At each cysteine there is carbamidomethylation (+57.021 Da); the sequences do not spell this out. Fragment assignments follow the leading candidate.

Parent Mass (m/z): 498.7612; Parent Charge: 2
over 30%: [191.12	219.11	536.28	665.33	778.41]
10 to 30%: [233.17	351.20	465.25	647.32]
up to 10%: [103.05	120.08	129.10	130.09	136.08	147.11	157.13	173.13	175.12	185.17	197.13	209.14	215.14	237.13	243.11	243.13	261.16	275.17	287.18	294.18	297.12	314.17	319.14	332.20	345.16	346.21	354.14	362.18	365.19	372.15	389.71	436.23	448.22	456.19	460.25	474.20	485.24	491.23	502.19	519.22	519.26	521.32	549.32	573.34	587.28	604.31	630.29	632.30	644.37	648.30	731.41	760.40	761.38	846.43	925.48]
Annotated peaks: y1 +K (147.11) | y2 +F (294.18) | y3 +G (351.20) | y4 +N (465.25) | y5 +A (536.28) | y6 +E (665.33) | y7 +L (778.41) | y7^2 (389.71) | y8 +F (925.48) | b2 +AF (219.11) | b3 +L (332.20) | y1-H2O (129.10) | y1-NH3 (130.09) | y4-NH3 (448.22) | y5-NH3 (519.26) | y6-H2O (647.32) | y6-NH3 (648.30) | y7-H2O (760.40) | y7-NH3 (761.38) | a2 (191.12) | internal LE-CO (215.14) | internal FL-CO (233.17) | internal ANG (243.11) | internal LE (243.13) | internal FL (261.16) | internal LEA (314.17) | internal NGF (319.14) | internal EANG (372.15) | F immonium (120.08)
Peptide call: AFLEANGFK - 0.99
Mods: none
Formula: C47H69N11O13
Calculated mass: 995.5076 Da
Intensity explained: 85%
Bonds covered: 8 of 8
Source protein: Periplasmic protein (SMUL_0841, A0AA86AKW7)
Species: Sulfurospirillum multivorans
Residues whose order the peaks leave open: none

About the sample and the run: The study's record names Sulfurospirillum multivorans and Sulfurospirillum cavolei NBRC 109482. Conditions of this sample: material: cells; extract: crude extract, short SDS gel cleanup. Digested with trypsin. Instrument and fragmentation method: Orbitrap Fusion, HCD.